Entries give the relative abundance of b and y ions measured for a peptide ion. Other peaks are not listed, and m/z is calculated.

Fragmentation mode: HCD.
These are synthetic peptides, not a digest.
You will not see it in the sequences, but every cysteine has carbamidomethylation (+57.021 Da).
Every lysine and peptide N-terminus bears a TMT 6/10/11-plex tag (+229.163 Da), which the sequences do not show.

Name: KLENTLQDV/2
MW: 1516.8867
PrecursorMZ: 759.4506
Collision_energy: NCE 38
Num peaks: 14
118.086 80 y1
233.113 50 y2
361.172 40 y3
472.302 420 b4^2+
522.826 999 b5^2+
579.368 509 b6^2+
587.428 120 b1
643.398 430 b7^2+
700.911 659 b8^2+
829.555 60 b3
943.598 120 b4
1044.645 140 b5
1157.729 80 b6
1285.788 20 b7

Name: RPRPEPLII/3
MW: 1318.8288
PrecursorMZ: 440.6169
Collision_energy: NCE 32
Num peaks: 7
132.102 140 y1
245.186 50 y2
386.271 10 b1
433.264 100 b5^2+
481.790 90 b6^2+
538.332 999 b7^2+
594.874 250 b8^2+

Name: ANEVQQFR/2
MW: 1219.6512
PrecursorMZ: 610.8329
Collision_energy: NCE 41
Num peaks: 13
175.119 480 y1
301.207 190 b1
322.187 140 y2
415.250 160 b2
450.246 80 y3
544.293 999 b3
578.305 90 y4
643.361 589 b4
677.373 260 y5
771.420 420 b5
806.416 80 y6
899.478 160 b6
920.458 210 y7

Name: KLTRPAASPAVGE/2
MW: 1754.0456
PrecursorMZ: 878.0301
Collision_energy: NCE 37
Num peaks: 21
148.060 100 y1
205.082 180 y2
304.150 90 y3
472.240 230 y5
559.272 40 y6
563.379 110 b6^2+
587.428 290 b1
598.898 150 b7^2+
642.414 250 b8^2+
690.940 150 b9^2+
700.512 70 b2
726.459 999 b10^2+
775.993 380 b11^2+
798.399 50 y9
801.560 110 b3
804.503 240 b12^2+
954.500 50 y10
957.661 110 b4
1055.548 80 y11
1168.632 130 y12
1196.788 50 b7

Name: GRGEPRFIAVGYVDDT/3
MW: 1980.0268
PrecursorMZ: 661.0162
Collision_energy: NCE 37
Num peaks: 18
120.066 260 y1
235.092 160 y2
287.192 30 b1
315.182 130 b4^2+
441.759 60 b6^2+
443.293 30 b2
500.314 30 b3
515.293 40 b7^2+
571.835 70 b8^2+
607.354 200 b9^2+
629.357 300 b4
656.888 120 b10^2+
685.399 999 b11^2+
726.410 30 b5
766.930 609 b12^2+
816.465 90 b13^2+
873.978 260 b14^2+
931.492 110 b15^2+